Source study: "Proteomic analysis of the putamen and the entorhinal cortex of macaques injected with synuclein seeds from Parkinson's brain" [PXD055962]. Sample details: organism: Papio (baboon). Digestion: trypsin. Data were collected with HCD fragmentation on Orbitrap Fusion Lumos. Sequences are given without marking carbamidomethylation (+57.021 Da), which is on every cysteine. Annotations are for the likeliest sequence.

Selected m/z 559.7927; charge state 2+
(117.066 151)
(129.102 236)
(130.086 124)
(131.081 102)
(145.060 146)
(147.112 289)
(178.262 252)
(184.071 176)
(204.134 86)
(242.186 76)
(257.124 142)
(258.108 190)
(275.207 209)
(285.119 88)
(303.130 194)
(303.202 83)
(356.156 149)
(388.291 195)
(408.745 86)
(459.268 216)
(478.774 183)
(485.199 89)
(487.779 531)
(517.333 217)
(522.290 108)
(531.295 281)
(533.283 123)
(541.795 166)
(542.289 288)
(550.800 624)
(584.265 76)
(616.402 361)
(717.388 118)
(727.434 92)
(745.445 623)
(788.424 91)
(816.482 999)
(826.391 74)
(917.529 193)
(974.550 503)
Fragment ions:
147.112,y1
717.388,y8
788.424,y9
129.102,y1-H2O
130.086,y1-NH3
826.391,b11-H2O
131.081,a2
Leading candidate: SATAAAAAATGQK
Certainty: 90%
Could also be: none
Modifications: none
Elemental formula: C45H79N15O18
Monoisotopic mass: 1117.5728 Da
Precursor mass error: -1.7 ppm
Backbone bonds with an ion: 3 of 12
Protein: BTB/POZ domain-containing protein 8 (BTBD8, A0A096MV40)
Measured neutral mass: 1117.571 Da
Residues the ladder does not order: S1-A4, A6-Q12
Apparently also in the isolation window: GSGTAEVELKK (2+, m/z 559.81): b2 145.060, y2 275.207, b4 303.130, y3 388.291, y4 517.333, y5 616.402, y6 745.445, y7 816.482, y8 917.529, y9 974.550